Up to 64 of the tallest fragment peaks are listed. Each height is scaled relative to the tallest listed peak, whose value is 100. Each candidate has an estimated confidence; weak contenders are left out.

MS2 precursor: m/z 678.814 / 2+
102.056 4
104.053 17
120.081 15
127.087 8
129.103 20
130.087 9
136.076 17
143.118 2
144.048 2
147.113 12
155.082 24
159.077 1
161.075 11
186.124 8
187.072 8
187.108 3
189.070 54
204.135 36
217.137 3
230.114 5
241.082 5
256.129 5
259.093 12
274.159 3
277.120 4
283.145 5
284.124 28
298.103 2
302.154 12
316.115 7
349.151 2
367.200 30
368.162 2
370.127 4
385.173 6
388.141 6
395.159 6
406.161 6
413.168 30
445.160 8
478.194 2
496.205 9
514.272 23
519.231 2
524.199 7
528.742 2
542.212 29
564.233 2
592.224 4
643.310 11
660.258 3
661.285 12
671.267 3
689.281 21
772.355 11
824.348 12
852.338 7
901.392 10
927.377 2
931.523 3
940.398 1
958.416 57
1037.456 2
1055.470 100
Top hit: MGIPGEEEFYGK
Probability: 99%
Modifications: none; Chemical formula: C61H89N13O20S; Monoisotopic mass: 1355.6068 Da; Protein: Thioredoxin reductase (trxB, A0A0B7GWQ5); Residues: 118-129; Order not shown by the fragments: M1-G2
Fragment ions: y9 1055.47, y8 958.42, b2 189.07, y2 204.14, y3 367.20, int(PGEE) 413.17, int(PGEEE) 542.21, int(PGE) 284.12, int(PG) 155.08, y4 514.27, int(PGEEEF) 689.28, y1-H2O 129.10, imm Y 136.08, imm M 104.05, imm F 120.08, int(EE) 259.09, y1 147.11, b3 302.15, y5 643.31, y6 772.36, a2 161.08, y7 901.39, y1-NH3 130.09, int(GE) 187.07, int(PG-CO) 127.09, y2-H2O 186.12, int(GEEE) 445.16, int(GEE) 316.12, int(EEF) 406.16, int(EE-H2O) 241.08, int(EF) 277.12, imm E 102.06, a3 274.16, y2-NH3 187.11, y9-H2O 1037.46, int(FYG) 368.16, int(GEE-H2O) 298.10, y9-H2O^2 519.23, int(GE-CO) 159.08

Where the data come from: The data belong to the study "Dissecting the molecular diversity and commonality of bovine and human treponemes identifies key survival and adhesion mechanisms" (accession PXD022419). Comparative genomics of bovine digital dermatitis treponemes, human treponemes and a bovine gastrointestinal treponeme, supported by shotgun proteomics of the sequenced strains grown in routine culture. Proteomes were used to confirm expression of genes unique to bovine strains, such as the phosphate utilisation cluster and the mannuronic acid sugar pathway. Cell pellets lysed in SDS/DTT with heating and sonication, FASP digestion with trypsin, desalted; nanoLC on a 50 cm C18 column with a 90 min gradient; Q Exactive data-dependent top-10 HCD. The sample: material: cell pellet. Proteolytic enzyme: trypsin. The instrument was Q Exactive.